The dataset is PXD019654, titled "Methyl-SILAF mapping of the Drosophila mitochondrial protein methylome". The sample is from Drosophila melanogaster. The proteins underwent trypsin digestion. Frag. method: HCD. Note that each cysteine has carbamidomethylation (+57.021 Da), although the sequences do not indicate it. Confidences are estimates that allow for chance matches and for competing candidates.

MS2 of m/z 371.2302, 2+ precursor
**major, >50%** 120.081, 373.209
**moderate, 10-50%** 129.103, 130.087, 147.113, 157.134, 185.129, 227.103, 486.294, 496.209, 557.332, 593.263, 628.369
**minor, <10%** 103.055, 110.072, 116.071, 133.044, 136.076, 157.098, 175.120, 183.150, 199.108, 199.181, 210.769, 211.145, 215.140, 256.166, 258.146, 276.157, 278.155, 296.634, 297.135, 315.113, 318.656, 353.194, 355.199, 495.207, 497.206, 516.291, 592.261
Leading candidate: LAALPEK
Probability correct: 99%
Modifications: none; Monoisotopic mass: 740.4432 Da; Matched intensity: 64%; Cleavages seen: 6 of 6; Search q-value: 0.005; Protein's organism: Drosophila melanogaster; Precursor neutral mass: 740.446 Da; Termini: one end was not made by the enzyme; Order not fixed by the main ion series: none
Peak labels:
mz,ion
373.209,y3
157.134,a2
628.369,y6
129.103,y1-H2O
557.332,y5
185.129,b2
147.113,y1
227.103,int PE
486.294,y4
130.087,y1-NH3
256.166,b3
211.145,int LP
276.157,y2
258.146,y2-H2O
199.108,int PE-CO
355.199,y3-H2O
183.150,int LP-CO